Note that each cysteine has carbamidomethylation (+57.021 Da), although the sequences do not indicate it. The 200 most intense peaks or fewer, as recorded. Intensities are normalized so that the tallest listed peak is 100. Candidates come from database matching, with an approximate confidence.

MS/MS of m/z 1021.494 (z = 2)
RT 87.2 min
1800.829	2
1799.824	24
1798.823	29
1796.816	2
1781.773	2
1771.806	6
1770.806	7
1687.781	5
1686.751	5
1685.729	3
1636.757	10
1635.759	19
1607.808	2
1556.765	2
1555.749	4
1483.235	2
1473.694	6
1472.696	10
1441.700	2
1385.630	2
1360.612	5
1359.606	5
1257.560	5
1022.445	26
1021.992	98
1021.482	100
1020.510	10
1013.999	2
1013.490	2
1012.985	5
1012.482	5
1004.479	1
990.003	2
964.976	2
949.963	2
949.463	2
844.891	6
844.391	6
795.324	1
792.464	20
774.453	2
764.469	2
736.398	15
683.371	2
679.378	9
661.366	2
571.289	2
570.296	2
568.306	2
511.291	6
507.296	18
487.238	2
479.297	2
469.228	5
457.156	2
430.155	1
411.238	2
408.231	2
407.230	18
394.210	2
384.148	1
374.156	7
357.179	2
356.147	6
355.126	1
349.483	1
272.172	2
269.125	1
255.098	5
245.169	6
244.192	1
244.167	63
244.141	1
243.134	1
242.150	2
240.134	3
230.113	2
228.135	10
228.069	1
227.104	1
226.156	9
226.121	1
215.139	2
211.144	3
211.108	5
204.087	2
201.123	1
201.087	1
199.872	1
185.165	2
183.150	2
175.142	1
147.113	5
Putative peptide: [Acetyl]-TETLNSEQERELYYPK (very strong, 99%)
Molecular formula: C89H136N22O33; Calculated mass: 2040.9640 Da; Intensity explained: 40%; Bond coverage: 8 of 15; From protein: Testin (NEMVEDRAFT_v1g158093, A7RFY0); Protein positions: 2-17; Species: Nematostella vectensis; Neutral mass: 2040.973 Da; Order not shown by the fragments: T1-T3, S6-E11
Annotation:
* 147.11 = y1
* 215.14 = internal TL
* 226.16 = y2-H2O
* 228.14 = internal LN
* 243.13 = internal EL
* 244.17 = y2
* 245.17 = y2 M+1
* 255.10 = b2-H2O
* 356.15 = b3-H2O
* 374.16 = b3
* 407.23 = y3
* 408.23 = y3 M+1
* 469.23 = b4-H2O
* 487.24 = b4
* 570.30 = y4
* 683.37 = y5
* 1012.48 = parent-H2O++
* 1012.99 = parent-H2O++ M+1
* 1013.49 = parent-H2O++ M+2
* 1014.00 = parent-H2O++ M+3
* 1359.61 = b11
* 1360.61 = b11 M+1
* 1441.70 = y11
* 1472.70 = b12
* 1473.69 = b12 M+1
* 1555.75 = y12
* 1556.77 = y12 M+1
* 1635.76 = b13
* 1636.76 = b13 M+1
* 1781.77 = b14-NH3
* 1798.82 = b14
* 1799.82 = b14 M+1
* 1800.83 = b14 M+2

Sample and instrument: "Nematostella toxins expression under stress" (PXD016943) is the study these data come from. The sample was taken from Nematostella vectensis. Experimental condition: material: whole polyps (3 females pooled); strain: North Carolina population; treatment: control (20 °C, normal conditions). The peptides result from digestion with trypsin. Acquired on Q Exactive with HCD.